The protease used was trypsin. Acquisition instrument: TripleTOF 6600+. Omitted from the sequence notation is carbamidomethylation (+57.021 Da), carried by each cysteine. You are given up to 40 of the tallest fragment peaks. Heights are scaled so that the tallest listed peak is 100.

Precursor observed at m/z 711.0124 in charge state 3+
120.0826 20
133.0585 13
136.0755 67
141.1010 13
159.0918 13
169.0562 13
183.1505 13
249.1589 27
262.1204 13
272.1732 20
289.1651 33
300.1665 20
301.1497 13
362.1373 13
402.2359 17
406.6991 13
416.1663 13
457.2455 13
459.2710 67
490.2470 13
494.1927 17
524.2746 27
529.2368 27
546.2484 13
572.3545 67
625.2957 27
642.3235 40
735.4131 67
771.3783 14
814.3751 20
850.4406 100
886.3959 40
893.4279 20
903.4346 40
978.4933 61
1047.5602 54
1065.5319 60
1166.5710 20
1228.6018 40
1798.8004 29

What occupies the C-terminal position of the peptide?
R, that is, arginine.

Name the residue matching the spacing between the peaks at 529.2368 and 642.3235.
Taking the difference yields 113.0867, in agreement with leucine or isoleucine (L/I), residue mass 113.0841.

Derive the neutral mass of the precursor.
2130.015 Da, calculated as (m/z − 1.00728) × 3.

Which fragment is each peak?
289.1651 is y(2) +NR, 459.2710 is y(4) +GI, 572.3545 is y(5) +I, 735.4131 is y(6) +Y, 850.4406 is y(7) +D, 978.4933 is y(8) +Q, 1065.5319 is y(9) +S, 1228.6018 is y(10) +Y, 300.1665 is b(2) +LW, 529.2368 is b(4) +ND, 642.3235 is b(5) +I, 903.4346 is b(7) +FN, 524.2746 is y(9)-H2O++, 625.2957 is b(5)-NH3, 771.3783 is b(6)-H2O, 886.3959 is b(7)-NH3, 272.1732 is a(2), 262.1204 is internal-FN, 120.0826 is imm(F), 136.0755 is imm(Y), 159.0918 is imm(W)

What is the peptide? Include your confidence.
1. LWNDIFNYSQDYIGINR, probability 0.99

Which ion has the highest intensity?
The peak at m/z 850.4406 belongs to y(7), i.e. the last 7 residues (DYIGINR), charge 1+.